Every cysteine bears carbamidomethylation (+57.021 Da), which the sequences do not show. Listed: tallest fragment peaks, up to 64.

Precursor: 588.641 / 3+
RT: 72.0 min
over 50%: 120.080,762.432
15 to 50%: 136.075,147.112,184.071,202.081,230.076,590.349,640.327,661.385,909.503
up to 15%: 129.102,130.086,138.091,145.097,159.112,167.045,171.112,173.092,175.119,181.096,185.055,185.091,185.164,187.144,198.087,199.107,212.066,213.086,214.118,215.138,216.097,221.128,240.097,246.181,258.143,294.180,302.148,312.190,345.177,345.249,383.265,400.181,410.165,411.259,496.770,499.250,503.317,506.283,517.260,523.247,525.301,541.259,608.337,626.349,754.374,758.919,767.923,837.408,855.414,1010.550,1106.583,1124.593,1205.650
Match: NDPTLVNTFTASSAVVK 0.99
Intensity explained: 80%
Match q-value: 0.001
Source protein: Uncharacterized protein (NVIE_016740, A0A060HS03)
Position in protein: 219-235
Organism: Nitrososphaera viennensis
Termini: one end was not made by the enzyme
Residues whose order the peaks leave open: N1-D2, P3-L5, S13-A14
Peak identities: 147.112: y1 | 246.181: y2 | 345.249: y3 | 503.317: y5 | 590.349: y6 | 661.385: y7 | 762.432: y8 | 909.503: y9 | 1010.550: y10 | 1124.593: y11 | 767.923: y15(2+) | 230.076: b2 | 541.259: b5 | 640.327: b6 | 754.374: b7 | 855.414: b8 | 129.102: y1-18 | 130.086: y1-17 | 496.770: y10-18(2+) | 1106.583: y11-18 | 1205.650: y12-18 | 758.919: y15-18(2+) | 212.066: b2-18 | 410.165: b4-18 | 523.247: b5-18 | 837.408: b8-18 | 202.081: a2 | 145.097: internal TA-28 | 171.112: internal AV | 173.092: internal TA | 181.096: internal PT-18 | 185.091: internal DP-28 | 187.144: internal TL-28 | 198.087: internal NT-18 | 199.107: internal PT | 213.086: internal DP | 214.118: internal VN | 215.138: internal TL | 216.097: internal NT | 258.143: internal SAV | 294.180: internal PTL-18 | 312.190: internal PTL | 345.177: internal SSAV | 411.259: internal PTLV | 525.301: internal PTLVN | 626.349: internal PTLVNT | 120.080: imm(F)

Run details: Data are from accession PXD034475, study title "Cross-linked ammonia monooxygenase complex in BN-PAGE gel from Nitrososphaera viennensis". organism=Nitrososphaera viennensis EN76. Sample details: strain: EN76; material: membrane protein complex (ammonia monooxygenase band); treatment: DSSO cross-linking; medium: freshwater medium with ammonium chloride and pyruvate, continuous culture; extract: DDM membrane extract, BN-PAGE band 7. The protein sample was treated with trypsin for digestion. Fragment spectra were generated by HCD and measured on Q Exactive HF.